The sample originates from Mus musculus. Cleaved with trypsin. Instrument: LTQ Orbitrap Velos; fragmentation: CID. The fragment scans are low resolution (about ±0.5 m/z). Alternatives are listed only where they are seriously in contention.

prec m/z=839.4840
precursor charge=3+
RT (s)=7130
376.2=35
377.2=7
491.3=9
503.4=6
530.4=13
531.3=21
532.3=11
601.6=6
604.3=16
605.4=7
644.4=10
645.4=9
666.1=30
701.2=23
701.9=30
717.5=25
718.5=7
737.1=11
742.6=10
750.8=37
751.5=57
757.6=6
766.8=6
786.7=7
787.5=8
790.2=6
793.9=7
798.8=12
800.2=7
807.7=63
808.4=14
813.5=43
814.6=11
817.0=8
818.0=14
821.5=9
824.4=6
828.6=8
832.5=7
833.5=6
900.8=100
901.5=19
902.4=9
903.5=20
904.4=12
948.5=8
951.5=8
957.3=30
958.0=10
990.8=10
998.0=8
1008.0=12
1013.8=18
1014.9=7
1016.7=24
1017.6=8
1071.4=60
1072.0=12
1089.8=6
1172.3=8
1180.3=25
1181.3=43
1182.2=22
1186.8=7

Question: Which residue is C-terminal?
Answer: It is lysine (K).

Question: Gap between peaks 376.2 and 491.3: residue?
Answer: The separation is 115.1, consistent with aspartate (D) at residue mass 115.0.

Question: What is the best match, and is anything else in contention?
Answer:
1) (+229.16)-SGELK(+229.16)C(+125.05)EAVIADILDK(+229.16) | 99%

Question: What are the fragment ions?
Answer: b12(2+) at 900.8, b10(2+) at 807.7, b15(2+) at 1071.4, b9(2+) at 750.8, y1 at 376.2, b8(2+) at 701.9, b7(2+) at 666.1, b13(2+) at 957.3, y4 at 717.5, y7 at 1016.7, y6 at 903.5, b14(2+) at 1013.8, y3 at 604.3, y13(2+) at 1008.0, y14(2+) at 1072.0, y6 M+1 at 904.4, y2 at 491.3, y7 M+1 at 1017.6, y12(2+) at 951.5, y9 at 1186.8, y3 M+1 at 605.4, y5 at 832.5, y4 M+1 at 718.5, y1 M+1 at 377.2, b3 at 503.4

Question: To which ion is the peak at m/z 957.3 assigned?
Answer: Ion: b13(2+). m/z: 957.3. Corresponds to the first 13 residues (SGELKCEAVIADI), charge 2+.

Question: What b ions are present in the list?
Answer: b3, b7, b8, b9, b10, b12, b13, b14 and b15.